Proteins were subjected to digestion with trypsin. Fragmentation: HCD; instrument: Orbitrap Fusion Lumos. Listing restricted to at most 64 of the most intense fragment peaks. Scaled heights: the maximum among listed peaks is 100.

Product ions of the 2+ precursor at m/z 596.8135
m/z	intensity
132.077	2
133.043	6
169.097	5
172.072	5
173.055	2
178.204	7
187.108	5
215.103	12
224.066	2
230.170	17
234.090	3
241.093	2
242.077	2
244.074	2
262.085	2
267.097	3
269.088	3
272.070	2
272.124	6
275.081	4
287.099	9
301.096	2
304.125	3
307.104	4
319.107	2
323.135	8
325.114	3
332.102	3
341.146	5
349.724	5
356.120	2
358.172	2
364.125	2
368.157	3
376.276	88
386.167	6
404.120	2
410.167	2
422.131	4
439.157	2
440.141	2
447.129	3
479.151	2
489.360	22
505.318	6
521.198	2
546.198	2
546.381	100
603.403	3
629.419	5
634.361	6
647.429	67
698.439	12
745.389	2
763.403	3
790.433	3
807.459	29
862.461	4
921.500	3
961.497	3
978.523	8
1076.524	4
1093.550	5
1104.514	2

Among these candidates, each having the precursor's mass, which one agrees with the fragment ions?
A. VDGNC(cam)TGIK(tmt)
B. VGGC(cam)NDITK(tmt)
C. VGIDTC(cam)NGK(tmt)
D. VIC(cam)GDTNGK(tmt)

Option A. Matched fragment ions of the b and y series: 12 for A, 2 for B, 2 for C and 3 for D.

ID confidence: firm
Assigned peaks: 133.043 (immonium C(cam)), 172.072 (int(GN)), 173.055 (int(DG)), 187.108 (a2), 215.103 (b2), 230.170 (intact tag), 234.090 (int(C(cam)T-CO)), 244.074 (int(C(cam)T-H2O)), 262.085 (int(C(cam)T)), 272.124 (b3), 275.081 (int(NC(cam))), 287.099 (int(DGN)), 301.096 (int(C(cam)TG-H2O)), 319.107 (int(C(cam)TG)), 332.102 (int(GNC(cam))), 358.172 (a4), 368.157 (b4-H2O), 376.276 (y1), 386.167 (b4), 447.129 (int(DGNC(cam))), 489.360 (y2), 546.198 (b5), 546.381 (y3), 629.419 (y4-H2O), 647.429 (y4), 790.433 (y5-NH3), 807.459 (y5), 921.500 (y6), 961.497 (y7-NH3), 978.523 (y7), 1076.524 (y8-NH3), 1093.550 (y8)